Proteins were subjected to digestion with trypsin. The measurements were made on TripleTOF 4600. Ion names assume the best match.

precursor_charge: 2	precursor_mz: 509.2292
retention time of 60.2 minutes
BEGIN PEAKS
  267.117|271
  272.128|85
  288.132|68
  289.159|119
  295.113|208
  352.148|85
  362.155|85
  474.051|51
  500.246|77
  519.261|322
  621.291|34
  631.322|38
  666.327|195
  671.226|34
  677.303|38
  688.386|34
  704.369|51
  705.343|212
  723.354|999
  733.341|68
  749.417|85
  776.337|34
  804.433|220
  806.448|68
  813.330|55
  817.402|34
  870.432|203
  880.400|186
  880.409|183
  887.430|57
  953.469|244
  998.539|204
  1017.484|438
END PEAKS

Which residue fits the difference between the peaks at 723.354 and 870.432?
Taking the difference yields 147.078, in agreement with phenylalanine (F), residue mass 147.068.

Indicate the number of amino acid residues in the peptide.
8 residues in total.

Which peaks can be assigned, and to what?
289.159 = y2, 519.261 = y4, 666.327 = y5, 723.354 = y6, 870.432 = y7, 295.113 = b2, 705.343 = y6-H2O, 267.117 = a2

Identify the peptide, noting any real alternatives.
M(ox)FGFTENR
ID confidence: very high

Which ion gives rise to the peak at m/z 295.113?
The identity of the m/z 295.113 peak is b2: the first 2 residues (MF), charge 1+.

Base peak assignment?
That peak, m/z 723.354, is y6: the last 6 residues (GFTENR), charge 1+.

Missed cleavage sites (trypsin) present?
No, none.